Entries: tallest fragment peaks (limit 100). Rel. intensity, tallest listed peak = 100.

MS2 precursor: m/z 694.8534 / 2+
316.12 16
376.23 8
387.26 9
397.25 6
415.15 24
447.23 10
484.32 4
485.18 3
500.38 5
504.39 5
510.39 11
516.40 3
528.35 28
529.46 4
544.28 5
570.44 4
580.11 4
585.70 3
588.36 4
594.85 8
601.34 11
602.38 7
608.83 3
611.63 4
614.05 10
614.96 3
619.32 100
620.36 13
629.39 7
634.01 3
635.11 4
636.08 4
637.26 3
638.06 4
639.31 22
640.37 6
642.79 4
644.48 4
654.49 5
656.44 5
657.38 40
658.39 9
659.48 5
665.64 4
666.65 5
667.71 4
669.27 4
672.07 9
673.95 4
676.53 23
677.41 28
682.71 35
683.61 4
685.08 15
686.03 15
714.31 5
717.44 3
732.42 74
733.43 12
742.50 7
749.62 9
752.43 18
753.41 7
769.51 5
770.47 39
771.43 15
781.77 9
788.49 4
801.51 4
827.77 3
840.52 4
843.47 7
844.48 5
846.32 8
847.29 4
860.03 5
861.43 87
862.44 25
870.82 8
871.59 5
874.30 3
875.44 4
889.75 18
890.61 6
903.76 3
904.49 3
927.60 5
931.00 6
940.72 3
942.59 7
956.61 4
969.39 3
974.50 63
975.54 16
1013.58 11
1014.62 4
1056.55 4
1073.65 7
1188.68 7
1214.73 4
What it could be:
1. SLDVIEIDGASNR | 99%
PTMs: none | Error: -1.5 ppm | Matched intensity: 66% | Neutral mass: 1387.692 Da | Order taken from the database: S1-L2, S11-N12
Fragment matches: 376.23 (y3), 447.23 (y4), 504.39 (y5), 619.32 (y6), 732.42 (y7), 861.43 (y8), 974.50 (y9), 1073.65 (y10), 1188.68 (y11), 594.85 (y11^2), 316.12 (b3), 415.15 (b4), 528.35 (b5), 657.38 (b6), 770.47 (b7), 942.59 (b9), 1013.58 (b10), 1214.73 (b12), 601.34 (y6-H2O), 843.47 (y8-H2O), 956.61 (y9-H2O), 1056.55 (y10-NH3), 397.25 (b4-H2O), 510.39 (b5-H2O), 639.31 (b6-H2O), 752.43 (b7-H2O), 387.26 (a4), 500.38 (a5), 629.39 (a6), 742.50 (a7), 529.46 (b5 13C), 620.36 (y6 13C), 640.37 (b6-H2O 13C), 658.39 (b6 13C), 733.43 (y7 13C), 753.41 (b7-H2O 13C), 771.43 (b7 13C), 862.44 (y8 13C), 975.54 (y9 13C), 1014.62 (b10 13C)

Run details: Sample conditions: run type: fraction series; organism: Methanosaeta and Candidatus Velamenicoccus archaeovorus (enrichment culture); material: cells; medium: methanogenic medium with limonene as carbon source; extract: 10 000 S pellet (10kS cells); fraction: gel slice 01. The digestion used trypsin. Instrument: LTQ Orbitrap Velos; fragmentation: CID. The fragment scans are low resolution (about ±0.5 m/z).